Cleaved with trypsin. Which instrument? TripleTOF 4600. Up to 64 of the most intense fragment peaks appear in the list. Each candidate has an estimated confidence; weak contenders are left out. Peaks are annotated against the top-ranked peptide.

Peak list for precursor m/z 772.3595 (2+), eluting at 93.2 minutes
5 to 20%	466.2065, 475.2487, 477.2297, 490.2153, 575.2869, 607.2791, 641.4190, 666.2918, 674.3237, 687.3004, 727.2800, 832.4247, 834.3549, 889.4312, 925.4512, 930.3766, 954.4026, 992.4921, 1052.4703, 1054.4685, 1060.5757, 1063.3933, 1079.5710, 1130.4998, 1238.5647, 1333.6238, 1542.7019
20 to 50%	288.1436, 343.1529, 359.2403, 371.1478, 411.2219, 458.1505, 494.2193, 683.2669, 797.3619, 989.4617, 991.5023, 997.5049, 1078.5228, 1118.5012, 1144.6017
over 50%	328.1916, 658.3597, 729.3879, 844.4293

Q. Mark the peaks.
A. 359.2403 (y3 +AIR) | 658.3597 (y6 +PSD) | 729.3879 (y7 +A) | 844.4293 (y8 +D) | 991.5023 (y9 +F) | 1078.5228 (y10 +S) | 1238.5647 (y11 +C(cam))

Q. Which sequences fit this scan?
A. GTFC(cam)SFDAPSDAIR
Match probability: 90%
Next best: -

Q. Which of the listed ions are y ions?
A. y3, y6, y7, y8, y9, y10 and y11.

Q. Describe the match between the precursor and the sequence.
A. The theoretical value, m/z 772.3459, yields a relative error of +17.6 ppm.

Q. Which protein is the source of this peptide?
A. 4-aminobutyrate aminotransferase, mitochondrial (abat.L, Q6GM94), residues 437 to 450 (not unique: other genes encoding it, 2).

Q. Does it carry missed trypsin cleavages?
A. No, none.